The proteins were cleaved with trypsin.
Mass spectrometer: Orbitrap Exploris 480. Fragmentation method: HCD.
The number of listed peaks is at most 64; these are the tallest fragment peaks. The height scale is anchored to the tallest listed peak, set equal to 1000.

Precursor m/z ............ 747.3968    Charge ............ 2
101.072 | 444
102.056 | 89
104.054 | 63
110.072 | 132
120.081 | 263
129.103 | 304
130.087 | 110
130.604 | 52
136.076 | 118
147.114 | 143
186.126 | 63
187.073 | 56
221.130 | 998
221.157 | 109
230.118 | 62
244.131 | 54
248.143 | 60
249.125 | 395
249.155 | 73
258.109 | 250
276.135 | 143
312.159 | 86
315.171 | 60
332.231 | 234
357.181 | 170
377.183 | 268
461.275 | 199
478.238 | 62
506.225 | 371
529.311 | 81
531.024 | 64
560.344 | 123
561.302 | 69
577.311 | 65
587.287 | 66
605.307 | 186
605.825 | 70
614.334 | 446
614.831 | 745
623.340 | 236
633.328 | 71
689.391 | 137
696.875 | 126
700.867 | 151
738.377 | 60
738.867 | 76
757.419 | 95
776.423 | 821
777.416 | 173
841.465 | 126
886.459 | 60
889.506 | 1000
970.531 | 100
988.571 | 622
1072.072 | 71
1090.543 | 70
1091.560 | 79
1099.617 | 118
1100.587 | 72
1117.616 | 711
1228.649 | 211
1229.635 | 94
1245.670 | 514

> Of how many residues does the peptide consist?
A total of 13 residues.

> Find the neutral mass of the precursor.
1492.779 Da = 2 × (m/z − 1.00728).

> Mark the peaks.
101.072,immonium Q
102.056,immonium E
120.081,immonium F
129.103,y1-H2O
130.087,y1-NH3
147.114,y1
186.126,GK internal
187.073,EG internal
221.130,a2
249.125,b2
258.109,QE internal
276.135,FQ internal
332.231,y3
357.181,QEV internal
377.183,b3
461.275,y4
506.225,b4
560.344,y5
587.287,b5-H2O
614.334,y11-H2O²⁺
614.831,y11-NH3²⁺
623.340,y11²⁺
689.391,y6
696.875,y12²⁺
776.423,y7
889.506,y8
988.571,y9
1099.617,y10-H2O
1100.587,y10-NH3
1117.616,y10
1228.649,y11-NH3
1245.670,y11

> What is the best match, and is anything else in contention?
1) TFQEVLSEVEGKK, strong, 90%

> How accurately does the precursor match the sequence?
From the calculated m/z, 747.3959, an error of +1.2 ppm follows.

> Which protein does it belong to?
Pyruvate carboxylase (C3Y92_12890, A0A4P6HN69, Solidesulfovibrio carbinolicus), residues 5 to 17.

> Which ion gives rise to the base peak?
It is y8 at m/z 889.506: the last 8 residues (LSEVEGKK), charge 1+.

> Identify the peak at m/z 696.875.
That peak, m/z 696.875, is y12²⁺: the last 12 residues (FQEVLSEVEGKK), charge 2+.